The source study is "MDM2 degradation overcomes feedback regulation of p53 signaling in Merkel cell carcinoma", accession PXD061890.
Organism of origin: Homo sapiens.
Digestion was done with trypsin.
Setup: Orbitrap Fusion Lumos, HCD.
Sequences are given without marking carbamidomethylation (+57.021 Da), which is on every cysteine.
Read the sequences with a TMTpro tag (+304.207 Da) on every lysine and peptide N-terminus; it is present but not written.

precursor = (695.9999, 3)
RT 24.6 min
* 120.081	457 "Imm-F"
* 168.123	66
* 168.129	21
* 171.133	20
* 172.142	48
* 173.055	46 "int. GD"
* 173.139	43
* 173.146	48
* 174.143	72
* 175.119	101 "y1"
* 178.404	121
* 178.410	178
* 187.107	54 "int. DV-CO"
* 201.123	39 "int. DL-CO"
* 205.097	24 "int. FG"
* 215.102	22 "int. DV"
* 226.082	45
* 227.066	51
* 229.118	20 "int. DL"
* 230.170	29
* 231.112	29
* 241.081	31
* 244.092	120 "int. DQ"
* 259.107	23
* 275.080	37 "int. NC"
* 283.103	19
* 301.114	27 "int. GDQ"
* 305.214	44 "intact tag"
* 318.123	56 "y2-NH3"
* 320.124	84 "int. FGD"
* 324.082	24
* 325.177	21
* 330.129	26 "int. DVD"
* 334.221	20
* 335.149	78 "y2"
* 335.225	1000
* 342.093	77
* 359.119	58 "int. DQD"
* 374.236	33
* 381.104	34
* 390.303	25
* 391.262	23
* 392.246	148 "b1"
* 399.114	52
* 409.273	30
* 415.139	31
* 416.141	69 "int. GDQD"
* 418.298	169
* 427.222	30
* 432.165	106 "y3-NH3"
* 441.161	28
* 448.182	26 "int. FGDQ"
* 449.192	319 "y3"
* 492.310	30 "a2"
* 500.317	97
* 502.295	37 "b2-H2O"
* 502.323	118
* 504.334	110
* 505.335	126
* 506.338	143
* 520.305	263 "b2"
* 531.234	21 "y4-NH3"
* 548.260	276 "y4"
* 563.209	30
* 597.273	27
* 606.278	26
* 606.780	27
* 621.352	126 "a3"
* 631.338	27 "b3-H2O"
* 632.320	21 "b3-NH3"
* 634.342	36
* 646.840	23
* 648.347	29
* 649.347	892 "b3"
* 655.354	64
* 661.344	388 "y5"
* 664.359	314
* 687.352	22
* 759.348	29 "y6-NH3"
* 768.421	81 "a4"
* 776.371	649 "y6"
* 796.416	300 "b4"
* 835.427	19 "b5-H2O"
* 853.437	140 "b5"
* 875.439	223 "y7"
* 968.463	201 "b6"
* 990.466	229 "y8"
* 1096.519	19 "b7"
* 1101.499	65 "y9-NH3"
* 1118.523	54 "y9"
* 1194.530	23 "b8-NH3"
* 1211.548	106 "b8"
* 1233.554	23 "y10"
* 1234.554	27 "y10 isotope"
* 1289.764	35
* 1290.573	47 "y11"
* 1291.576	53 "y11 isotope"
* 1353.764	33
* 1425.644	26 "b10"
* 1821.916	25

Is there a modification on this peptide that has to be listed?
No, none.

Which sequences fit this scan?
SQEFGDQDVDLVNCR (confidence 99%)

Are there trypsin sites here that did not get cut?
There are none.

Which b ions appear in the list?
b1, b2, b3, b4, b5, b6, b7, b8 and b10.